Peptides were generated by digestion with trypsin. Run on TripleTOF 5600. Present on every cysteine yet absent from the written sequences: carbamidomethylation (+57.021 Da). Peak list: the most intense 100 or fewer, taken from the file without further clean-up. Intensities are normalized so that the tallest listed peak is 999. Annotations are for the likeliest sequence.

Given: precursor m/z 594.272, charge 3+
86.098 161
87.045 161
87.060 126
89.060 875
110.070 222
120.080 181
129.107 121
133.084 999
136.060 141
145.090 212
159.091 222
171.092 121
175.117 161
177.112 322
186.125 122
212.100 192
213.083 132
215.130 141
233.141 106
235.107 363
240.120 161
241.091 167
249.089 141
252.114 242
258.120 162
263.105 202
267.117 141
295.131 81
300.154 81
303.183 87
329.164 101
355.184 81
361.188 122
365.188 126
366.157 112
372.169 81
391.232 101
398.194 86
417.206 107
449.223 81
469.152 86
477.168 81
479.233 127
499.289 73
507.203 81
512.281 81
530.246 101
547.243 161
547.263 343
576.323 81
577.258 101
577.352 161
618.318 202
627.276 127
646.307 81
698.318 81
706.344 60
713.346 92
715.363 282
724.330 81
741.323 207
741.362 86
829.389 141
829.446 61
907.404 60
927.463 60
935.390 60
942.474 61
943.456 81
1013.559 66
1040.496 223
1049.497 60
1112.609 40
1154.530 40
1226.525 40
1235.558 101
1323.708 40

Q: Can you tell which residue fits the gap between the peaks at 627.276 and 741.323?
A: The difference is 114.047, which corresponds to asparagine (N), residue mass 114.043.

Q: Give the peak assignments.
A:
imm L/I 86.098
imm H 110.070
imm F 120.080
imm W 159.091
y1 175.117
a2 235.107
b2 263.105
internal AWA 329.164
y3 361.188
y4-NH3 530.246
y4 547.263
b5 627.276
y11 2+ 646.307
y6-NH3 698.318
y6 715.363
b6 741.323
y7 829.389
b8-NH3 935.390
y8 943.456
y9 1040.496
y10 1154.530

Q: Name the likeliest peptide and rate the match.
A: DFLNHNPNNPAWADR
Confidence in the match: 0.90

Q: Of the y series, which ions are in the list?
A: y1, y3, y4, y6, y7, y8, y9, y10 and y11.